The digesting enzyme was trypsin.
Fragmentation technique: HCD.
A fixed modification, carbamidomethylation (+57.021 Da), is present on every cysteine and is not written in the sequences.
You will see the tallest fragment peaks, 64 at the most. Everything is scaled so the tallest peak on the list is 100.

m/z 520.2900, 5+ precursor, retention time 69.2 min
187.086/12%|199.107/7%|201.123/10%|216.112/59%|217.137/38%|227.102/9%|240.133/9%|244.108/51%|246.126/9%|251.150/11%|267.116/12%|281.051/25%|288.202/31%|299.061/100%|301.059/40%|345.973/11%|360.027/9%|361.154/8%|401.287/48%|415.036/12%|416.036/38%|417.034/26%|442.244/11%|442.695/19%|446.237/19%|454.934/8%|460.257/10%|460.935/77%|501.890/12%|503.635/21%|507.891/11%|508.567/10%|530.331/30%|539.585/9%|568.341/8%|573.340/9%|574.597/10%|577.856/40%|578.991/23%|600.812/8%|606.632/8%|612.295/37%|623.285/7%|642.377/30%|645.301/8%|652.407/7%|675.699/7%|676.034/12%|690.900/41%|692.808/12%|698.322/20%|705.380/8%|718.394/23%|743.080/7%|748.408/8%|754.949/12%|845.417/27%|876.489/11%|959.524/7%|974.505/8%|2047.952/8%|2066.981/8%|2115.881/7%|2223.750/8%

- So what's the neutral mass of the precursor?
  Subtract 1.00728 from the m/z and multiply the result by 5: 2596.414 Da.

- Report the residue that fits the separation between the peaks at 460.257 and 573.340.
  Gap: 113.083 | Match: leucine or isoleucine (L/I) | Residue mass: 113.084

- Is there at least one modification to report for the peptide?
  Modifications to report: none.

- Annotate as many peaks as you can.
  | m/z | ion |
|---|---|
| 288.202 | y2+ |
| 361.154 | int. SLC |
| 401.287 | y3+ |
| 442.244 | b4-H2O+ |
| 460.257 | b4+ |
| 460.935 | y12+++ |
| 530.331 | y4+ |
| 573.340 | b5+ |
| 577.856 | y10++ |
| 600.812 | b10-NH3++ |
| 642.377 | y11++ |
| 675.699 | y17+++ |
| 676.034 | y17+++ M+1 |
| 690.900 | y12++ |
| 748.408 | y13++ |
| 876.489 | y15++ |
| 974.505 | b8+ |

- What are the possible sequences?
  {"KMISLCLQKDPEKRPTAAELLR": "high"}

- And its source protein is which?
  Serine/threonine-protein kinase OSR1 (OXSR1, O95747), residues 266 to 287.